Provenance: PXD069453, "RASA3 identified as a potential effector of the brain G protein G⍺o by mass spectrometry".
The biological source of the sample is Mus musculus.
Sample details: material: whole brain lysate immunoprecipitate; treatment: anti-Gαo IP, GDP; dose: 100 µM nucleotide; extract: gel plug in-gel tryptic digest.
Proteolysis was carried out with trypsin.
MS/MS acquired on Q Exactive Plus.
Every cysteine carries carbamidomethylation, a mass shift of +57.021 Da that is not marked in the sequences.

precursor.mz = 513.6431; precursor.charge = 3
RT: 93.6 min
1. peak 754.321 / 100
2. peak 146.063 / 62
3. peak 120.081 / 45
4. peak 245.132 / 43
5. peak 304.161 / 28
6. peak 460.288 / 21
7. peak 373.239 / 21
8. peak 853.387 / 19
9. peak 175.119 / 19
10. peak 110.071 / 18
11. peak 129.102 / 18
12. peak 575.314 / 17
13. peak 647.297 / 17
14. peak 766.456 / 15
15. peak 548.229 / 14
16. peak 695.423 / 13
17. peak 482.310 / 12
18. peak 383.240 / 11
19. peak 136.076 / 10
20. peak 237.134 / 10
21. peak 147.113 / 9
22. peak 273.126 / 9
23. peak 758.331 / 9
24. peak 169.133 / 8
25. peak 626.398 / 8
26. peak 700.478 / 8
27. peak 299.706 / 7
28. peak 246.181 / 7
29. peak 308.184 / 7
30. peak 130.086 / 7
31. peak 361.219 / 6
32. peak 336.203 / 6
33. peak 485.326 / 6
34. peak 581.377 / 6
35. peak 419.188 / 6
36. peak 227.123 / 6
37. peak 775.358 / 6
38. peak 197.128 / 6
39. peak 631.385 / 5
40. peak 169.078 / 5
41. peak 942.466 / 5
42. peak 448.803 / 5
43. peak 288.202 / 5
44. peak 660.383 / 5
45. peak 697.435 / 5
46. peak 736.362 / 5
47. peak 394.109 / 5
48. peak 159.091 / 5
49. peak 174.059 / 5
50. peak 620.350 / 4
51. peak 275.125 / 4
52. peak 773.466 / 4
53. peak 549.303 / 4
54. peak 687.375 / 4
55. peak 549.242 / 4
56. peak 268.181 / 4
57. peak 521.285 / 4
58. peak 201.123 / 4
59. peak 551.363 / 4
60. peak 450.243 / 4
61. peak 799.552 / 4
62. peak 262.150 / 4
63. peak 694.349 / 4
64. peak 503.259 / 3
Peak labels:
m/z 147.113: y1+ +K
m/z 246.181: y2+ +V
m/z 383.240: y3+ +H
m/z 482.310: y4+ +V
m/z 581.377: y5+ +V
m/z 695.423: y6+ +N
m/z 766.456: y7+ +A
m/z 626.398: b5+
m/z 773.466: b6+ +F
m/z 129.102: y1-H2O+
m/z 130.086: y1-NH3+
m/z 336.203: VVH internal
m/z 450.243: NVVH internal
m/z 110.071: H immonium
m/z 120.081: F immonium
Ranked matches: {"RKLDLFANVVHVK": "99%"}
Calculated mass: 1537.9093 Da | Intensity explained: 24% | Protein's organism: Mus musculus | Residues the ladder does not order: R1-L5